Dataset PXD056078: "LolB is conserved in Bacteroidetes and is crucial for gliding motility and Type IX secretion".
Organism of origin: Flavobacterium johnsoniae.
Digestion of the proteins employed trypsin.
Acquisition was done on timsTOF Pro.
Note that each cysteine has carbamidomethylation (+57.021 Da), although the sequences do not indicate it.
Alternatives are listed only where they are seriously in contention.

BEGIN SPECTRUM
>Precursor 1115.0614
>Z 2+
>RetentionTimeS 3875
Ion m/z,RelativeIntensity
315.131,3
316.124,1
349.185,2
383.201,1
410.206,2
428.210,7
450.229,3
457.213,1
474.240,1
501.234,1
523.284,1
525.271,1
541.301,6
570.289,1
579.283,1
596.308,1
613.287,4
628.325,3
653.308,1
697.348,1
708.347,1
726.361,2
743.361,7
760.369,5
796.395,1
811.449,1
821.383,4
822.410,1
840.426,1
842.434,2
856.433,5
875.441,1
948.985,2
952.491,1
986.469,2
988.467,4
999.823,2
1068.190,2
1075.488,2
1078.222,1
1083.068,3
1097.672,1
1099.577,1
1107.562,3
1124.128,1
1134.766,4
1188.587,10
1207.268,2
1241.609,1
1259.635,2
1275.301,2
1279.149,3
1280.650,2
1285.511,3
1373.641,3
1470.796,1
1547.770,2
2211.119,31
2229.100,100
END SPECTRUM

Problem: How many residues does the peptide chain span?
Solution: It has 20 residues.

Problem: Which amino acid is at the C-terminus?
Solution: Residue: arginine (R).

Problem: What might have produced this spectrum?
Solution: QADLISDINALSDIFYTSSR (secure, 99%)

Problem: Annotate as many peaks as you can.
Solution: {"prec": 2229.100, "y10": 1188.587, "b7": 743.361, "b4": 428.210, "b5": 541.301, "b8": 856.433, "y6": 760.369, "y8": 988.467, "y5": 613.287, "y4": 450.229, "b3": 315.131, "b6": 628.325, "y9": 1075.488, "y3": 349.185, "y17-H2O(2+)": 948.985, "y11": 1259.635, "b4-H2O": 410.206, "b5-H2O": 523.284, "y11-H2O": 1241.609, "b9-H2O": 952.491, "internal-IFYT": 525.271}